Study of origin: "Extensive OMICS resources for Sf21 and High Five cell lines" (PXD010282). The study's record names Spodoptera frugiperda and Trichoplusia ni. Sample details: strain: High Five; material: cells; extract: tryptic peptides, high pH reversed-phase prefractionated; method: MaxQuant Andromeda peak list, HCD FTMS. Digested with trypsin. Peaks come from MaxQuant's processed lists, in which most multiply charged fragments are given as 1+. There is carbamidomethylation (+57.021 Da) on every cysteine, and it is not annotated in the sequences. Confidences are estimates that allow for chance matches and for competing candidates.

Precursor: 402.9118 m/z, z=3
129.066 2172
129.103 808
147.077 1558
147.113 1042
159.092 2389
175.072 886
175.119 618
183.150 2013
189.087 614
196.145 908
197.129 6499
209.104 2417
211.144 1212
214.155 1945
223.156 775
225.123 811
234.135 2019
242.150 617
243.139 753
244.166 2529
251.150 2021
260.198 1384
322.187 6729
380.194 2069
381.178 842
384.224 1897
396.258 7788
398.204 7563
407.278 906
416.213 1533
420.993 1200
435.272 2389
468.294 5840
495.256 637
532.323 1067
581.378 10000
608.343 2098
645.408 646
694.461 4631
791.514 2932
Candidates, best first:
1. QISSPLLAHLK 0.99
Modified residues: none | Calculated mass: 1205.7132 Da | Cleavages seen: 7 of 10 | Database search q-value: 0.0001 | Precursor neutral mass: 1205.714 Da | Order not fixed by the main ion series: Q1-I2, A8-H9
Matched peaks: {"y1-H2O": 129.10, "SS-CO internal": 147.08, "y1": 147.11, "SS internal": 175.07, "PL-CO internal": 183.15, "AH internal": 209.10, "PL internal": 211.14, "a2": 214.16, "HL-CO internal": 223.16, "b2-NH3": 225.12, "b2": 242.15, "HL internal": 251.15, "y2": 260.20, "LAH internal": 322.19, "y7^2": 396.26, "b4-H2O": 398.20, "b4": 416.21, "LLAH internal": 435.27, "y4": 468.29, "b5-H2O": 495.26, "PLLAH internal": 532.32, "y5": 581.38, "b6-H2O": 608.34, "PLLAHL internal": 645.41, "y6": 694.46, "y7": 791.51}